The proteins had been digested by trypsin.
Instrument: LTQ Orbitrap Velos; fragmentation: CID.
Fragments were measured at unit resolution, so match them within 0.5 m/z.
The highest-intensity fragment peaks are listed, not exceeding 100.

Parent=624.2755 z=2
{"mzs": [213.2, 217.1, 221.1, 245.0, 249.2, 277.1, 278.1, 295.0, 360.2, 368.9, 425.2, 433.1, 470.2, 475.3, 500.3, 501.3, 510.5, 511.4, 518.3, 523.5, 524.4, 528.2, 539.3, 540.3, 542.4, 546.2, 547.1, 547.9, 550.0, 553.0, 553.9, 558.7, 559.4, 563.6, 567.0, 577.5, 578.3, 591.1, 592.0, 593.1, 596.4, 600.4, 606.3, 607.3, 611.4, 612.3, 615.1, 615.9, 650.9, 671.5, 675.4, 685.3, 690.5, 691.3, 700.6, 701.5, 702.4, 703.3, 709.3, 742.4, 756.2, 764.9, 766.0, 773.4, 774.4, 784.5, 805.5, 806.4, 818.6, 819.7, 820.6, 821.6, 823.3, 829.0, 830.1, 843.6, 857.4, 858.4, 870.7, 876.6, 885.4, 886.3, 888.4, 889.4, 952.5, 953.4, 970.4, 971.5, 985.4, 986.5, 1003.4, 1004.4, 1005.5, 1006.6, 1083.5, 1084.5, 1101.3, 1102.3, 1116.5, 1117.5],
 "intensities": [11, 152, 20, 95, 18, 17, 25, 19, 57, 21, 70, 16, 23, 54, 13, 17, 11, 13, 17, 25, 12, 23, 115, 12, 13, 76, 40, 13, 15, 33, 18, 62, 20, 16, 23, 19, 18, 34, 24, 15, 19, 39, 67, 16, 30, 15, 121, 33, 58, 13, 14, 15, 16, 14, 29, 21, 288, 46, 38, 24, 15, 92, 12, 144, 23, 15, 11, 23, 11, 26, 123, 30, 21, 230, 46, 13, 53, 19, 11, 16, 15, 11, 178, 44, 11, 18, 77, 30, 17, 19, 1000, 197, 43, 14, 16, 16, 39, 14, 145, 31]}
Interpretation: MLDDAYNFMK, probability 99%
Mods: none; Chemical formula: C55H82N12O17S2; Monoisotopic mass: 1246.5362 Da; Precursor mass error: +0.2 ppm; Bonds covered: 8 of 9; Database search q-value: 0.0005; Neutral mass: 1246.536 Da
Identified fragments:
217.1: a2
245.0: b2
278.1: y2
360.2: b3
425.2: y3
475.3: b4
528.2: b5-H2O
539.3: y4
540.3: y4 isotope
546.2: b5
615.1: precursor-H2O++
702.4: y5
703.3: y5 isotope
709.3: b6
773.4: y6
774.4: y6 isotope
806.4: b7-NH3
823.3: b7
888.4: y7
889.4: y7 isotope
970.4: b8
971.5: b8 isotope
1003.4: y8
1004.4: y8 isotope
1116.5: y9
1117.5: y9 isotope